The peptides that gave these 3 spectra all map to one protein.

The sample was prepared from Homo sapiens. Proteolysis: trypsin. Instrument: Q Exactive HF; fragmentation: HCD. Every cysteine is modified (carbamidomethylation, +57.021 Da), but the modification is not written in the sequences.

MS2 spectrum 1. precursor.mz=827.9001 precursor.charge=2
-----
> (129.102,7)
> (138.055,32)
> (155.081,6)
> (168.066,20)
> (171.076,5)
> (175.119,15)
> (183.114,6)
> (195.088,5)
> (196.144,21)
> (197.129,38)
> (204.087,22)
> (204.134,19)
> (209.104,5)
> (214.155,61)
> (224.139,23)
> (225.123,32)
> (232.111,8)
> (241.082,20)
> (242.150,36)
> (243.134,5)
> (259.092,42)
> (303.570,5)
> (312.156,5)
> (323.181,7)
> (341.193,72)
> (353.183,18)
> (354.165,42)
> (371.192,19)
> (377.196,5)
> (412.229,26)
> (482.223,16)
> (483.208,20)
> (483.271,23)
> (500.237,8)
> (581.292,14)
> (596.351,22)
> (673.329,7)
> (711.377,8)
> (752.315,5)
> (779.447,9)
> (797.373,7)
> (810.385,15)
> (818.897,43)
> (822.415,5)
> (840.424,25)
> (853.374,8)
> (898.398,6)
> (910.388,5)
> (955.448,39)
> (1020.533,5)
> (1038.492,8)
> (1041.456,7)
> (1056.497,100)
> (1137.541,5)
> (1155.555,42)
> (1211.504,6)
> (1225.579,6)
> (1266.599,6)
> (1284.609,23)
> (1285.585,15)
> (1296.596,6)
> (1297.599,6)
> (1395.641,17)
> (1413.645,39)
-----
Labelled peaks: y1-H2O at 129.102, internal HG at 195.088, y2 at 204.134, internal AH at 209.104, a2 at 214.155, b2-H2O at 224.139, b2-NH3 at 225.123, internal EE-H2O at 241.082, b2 at 242.150, internal LE at 243.134, internal EE at 259.092, y3-H2O at 323.181, y3 at 341.193, b3-H2O at 353.183, b3-NH3 at 354.165, b3 at 371.192, y4 at 412.229, b4-H2O at 482.223, b4-NH3 at 483.208, y5 at 483.271, b4 at 500.237, b5-H2O at 581.292, y6 at 596.351, y7 at 711.377, b7-H2O at 797.373, p-H2O++ at 818.897, y8-H2O at 822.415, y8 at 840.424, y9 at 955.448, y10-H2O at 1038.492, y10 at 1056.497, y11 at 1155.555, y12-H2O at 1266.599, y12 at 1284.609, b12-H2O at 1296.596, b12-H2O 13C at 1297.599, y13-H2O at 1395.641, y13 at 1413.645
Call: QLEEVTDEDIAAHGK
Reliability: 0.99
Other candidates: none

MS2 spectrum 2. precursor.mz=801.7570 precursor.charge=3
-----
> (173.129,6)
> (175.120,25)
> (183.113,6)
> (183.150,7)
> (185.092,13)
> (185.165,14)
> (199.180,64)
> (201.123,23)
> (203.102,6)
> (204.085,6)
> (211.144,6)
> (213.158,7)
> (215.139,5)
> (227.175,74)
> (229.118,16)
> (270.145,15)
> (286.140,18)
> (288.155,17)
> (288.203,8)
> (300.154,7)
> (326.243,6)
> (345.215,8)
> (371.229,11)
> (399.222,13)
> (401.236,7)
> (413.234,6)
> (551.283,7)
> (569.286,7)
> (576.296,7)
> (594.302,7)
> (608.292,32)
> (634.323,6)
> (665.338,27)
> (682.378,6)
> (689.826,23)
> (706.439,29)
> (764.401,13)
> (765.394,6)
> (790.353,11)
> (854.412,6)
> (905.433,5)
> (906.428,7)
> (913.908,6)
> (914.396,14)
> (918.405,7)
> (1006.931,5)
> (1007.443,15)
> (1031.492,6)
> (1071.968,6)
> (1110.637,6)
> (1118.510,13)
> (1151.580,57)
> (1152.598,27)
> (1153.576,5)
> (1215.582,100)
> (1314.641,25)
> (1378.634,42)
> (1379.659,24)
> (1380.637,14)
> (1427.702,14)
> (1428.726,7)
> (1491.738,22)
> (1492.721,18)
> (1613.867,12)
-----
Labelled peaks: internal IS-CO at 173.129, y1 at 175.120, internal IS-H2O at 183.113, internal PS at 185.092, internal LV-CO at 185.165, a2 at 199.180, internal IS at 201.123, internal LV at 213.158, b2 at 227.175, internal VE at 229.118, internal STV-H2O at 270.145, internal VEG at 286.140, internal STV at 288.155, internal EGI at 300.154, b3 at 326.243, internal LVEG at 399.222, internal ISTV at 401.236, y3 at 413.234, y10-CH4SO++ at 576.296, y10++ at 608.292, y11++ at 689.826, y6 at 790.353, y7-CH4SO at 854.412, y7 at 918.405, y8 at 1031.492, y9 at 1118.510, y10-CH4SO at 1151.580, y10 at 1215.582, y11-CH4SO at 1314.641, y11 at 1378.634, y12 at 1491.738
Call: ILVEGISTVIYPSLQTEM[Oxidation]THR
Reliability: 0.99
Other candidates: none

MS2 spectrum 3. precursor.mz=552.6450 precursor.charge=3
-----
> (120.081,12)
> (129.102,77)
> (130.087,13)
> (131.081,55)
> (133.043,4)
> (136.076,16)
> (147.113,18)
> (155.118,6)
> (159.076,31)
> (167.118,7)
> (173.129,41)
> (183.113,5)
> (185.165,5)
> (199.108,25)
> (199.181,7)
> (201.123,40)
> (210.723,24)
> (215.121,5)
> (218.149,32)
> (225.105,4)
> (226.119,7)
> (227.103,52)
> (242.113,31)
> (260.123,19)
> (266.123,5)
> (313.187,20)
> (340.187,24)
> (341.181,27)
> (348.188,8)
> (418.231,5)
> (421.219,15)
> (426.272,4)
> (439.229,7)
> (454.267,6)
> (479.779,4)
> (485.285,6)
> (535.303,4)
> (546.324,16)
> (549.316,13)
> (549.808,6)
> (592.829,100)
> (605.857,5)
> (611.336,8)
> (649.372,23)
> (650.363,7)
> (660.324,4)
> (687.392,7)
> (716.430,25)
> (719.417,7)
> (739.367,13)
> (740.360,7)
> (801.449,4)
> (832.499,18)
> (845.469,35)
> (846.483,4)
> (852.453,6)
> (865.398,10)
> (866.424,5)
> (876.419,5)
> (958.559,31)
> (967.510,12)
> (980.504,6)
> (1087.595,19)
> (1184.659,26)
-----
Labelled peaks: y1-H2O at 129.102, y1-NH3 at 130.087, a2 at 131.081, y1 at 147.113, b2 at 159.076, internal PE-CO at 199.108, y2-NH3 at 201.123, y2 at 218.149, internal PE at 227.103, b3-H2O at 242.113, b3 at 260.123, internal IPE at 340.187, b4-H2O at 341.181, y4 at 418.231, b5-H2O at 454.267, y9++ at 479.779, y10-H2O++ at 535.303, y5 at 546.324, y11++ at 592.829, b12-NH3++ at 611.336, y12++ at 649.372, y7 at 716.430, y8 at 845.469, y9 at 958.559, y10 at 1087.595, y11 at 1184.659
Call: SATVIPEIEGIKAEAK
Reliability: 0.99
Other candidates: none

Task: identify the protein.
Versican core protein (VCAN, P13611).